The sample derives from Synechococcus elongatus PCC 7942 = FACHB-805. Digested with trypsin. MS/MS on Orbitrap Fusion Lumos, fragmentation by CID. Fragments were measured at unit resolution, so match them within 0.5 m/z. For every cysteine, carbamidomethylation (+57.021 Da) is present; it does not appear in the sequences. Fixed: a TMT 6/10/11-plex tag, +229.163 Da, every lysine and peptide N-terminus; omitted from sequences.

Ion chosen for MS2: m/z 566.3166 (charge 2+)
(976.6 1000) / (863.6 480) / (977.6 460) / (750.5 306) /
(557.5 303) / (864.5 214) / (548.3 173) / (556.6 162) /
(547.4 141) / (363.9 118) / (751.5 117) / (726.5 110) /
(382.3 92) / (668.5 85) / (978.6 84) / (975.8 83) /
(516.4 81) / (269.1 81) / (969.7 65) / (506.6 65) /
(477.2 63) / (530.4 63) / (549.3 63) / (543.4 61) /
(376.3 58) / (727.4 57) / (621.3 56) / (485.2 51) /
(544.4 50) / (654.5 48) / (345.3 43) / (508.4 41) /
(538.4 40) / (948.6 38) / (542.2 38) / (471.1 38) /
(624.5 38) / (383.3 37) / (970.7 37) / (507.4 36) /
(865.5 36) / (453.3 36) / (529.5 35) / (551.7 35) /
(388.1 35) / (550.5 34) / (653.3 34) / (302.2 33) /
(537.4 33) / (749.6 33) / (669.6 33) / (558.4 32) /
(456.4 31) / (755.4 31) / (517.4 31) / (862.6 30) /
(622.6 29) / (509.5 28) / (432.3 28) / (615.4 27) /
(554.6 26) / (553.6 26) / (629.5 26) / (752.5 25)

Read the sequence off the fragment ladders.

Taking the precursor at m/z 566.3166 with its charge of 2+, we get a neutral mass of 1130.619 Da.

Beginning at water plus a proton (19.018), read the y ions from the C-terminus:
y2 269.1: +250.1 = a gap that may be H + L/I, or S + Y (this step gives no order)
y3 382.3: +113.2 = L/I
y5 624.5: +242.2 = a gap that may be E + L/I, or N + Q (this step gives no order)
Subtract the last y ion from the whole peptide (MH+): 507.1 = a gap that may be D + Y, or F + M, or M + M(+15.99), after taking off the terminal +229.16 (this step gives no order)

The b-ion series, read from the N-terminus, with a start of 1.007 (one proton):
b1 345.3: +344.3 = D with the terminal +229.16
b2 508.4: +163.1 = Y
b3 621.3: +112.9 = L/I
b4 750.5: +129.2 = E
b5 863.6: +113.1 = L/I
b6 976.6: +113.0 = L/I
Mass difference, last b ion to MH+ minus H2O: 137.0 = H

The peptide DYLELLH is the match, with a theoretical mass of 1130.617 Da. The ladders do not distinguish L from I.

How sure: very strong
Fragment ions:
269.1,y2
382.3,y3
624.5,y5
345.3,b1
508.4,b2
621.3,b3
750.5,b4
863.6,b5
976.6,b6
948.6,a6
557.5,prec-H2O 2+
751.5,b4 iso1
864.5,b5 iso1
977.6,b6 iso1